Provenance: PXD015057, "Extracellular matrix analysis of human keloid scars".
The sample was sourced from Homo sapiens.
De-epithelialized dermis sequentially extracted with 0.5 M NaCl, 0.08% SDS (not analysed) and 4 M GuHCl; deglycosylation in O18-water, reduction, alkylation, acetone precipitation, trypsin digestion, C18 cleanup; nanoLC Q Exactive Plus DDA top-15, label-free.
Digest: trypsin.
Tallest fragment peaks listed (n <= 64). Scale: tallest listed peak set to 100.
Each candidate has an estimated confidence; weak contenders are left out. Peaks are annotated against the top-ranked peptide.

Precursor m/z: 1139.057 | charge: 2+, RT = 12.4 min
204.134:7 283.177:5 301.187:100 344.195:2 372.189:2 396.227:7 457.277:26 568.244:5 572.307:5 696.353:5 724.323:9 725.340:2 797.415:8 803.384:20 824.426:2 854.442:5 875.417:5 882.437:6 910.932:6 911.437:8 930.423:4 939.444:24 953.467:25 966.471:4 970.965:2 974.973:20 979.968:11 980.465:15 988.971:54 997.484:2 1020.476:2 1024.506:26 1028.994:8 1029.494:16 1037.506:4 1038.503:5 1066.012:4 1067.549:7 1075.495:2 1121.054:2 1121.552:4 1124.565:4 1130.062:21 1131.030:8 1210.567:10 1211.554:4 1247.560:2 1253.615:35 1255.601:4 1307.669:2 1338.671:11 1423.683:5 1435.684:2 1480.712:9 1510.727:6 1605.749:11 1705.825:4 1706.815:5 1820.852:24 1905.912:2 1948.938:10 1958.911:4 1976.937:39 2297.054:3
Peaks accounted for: 204.134 y2 | 301.187 y3 | 457.277 y5 | 572.307 y6 | 797.415 y9 | 854.442 y10 | 1024.506 y12 | 1210.567 y14 | 1338.671 y15 | 1510.727 y17 | 1905.912 y21 | 953.467 y21++ | 372.189 b5 | 824.426 b10 | 939.444 b11 | 1067.549 b12 | 1124.565 b13 | 1253.615 b14 | 1423.683 b16 | 1480.712 b17 | 1705.825 b20 | 1820.852 b21 | 910.932 b21++ | 1976.937 b23 | 988.971 b23++ | 1037.506 b24++ | 1066.012 b25++ | 283.177 y3-H2O | 1435.684 y16-H2O | 930.423 b22-H2O++ | 1958.911 b23-H2O | 979.968 b23-H2O++ | 980.465 b23-NH3++ | 1028.994 b24-NH3++ | 344.195 a5 | 1948.938 a23 | 1130.062 precursor-H2O++ | 396.227 int P(ox)GPK | 911.437 b21++ isotope | 1029.494 b24-NH3++ isotope | 1706.815 b20 isotope
Best hit: GGLGSP(ox)GPKGDKGEP(ox)GGPGADGVPGK
Posterior probability: 70%
Also possible: n/a
Precursor neutral mass: 2276.099 Da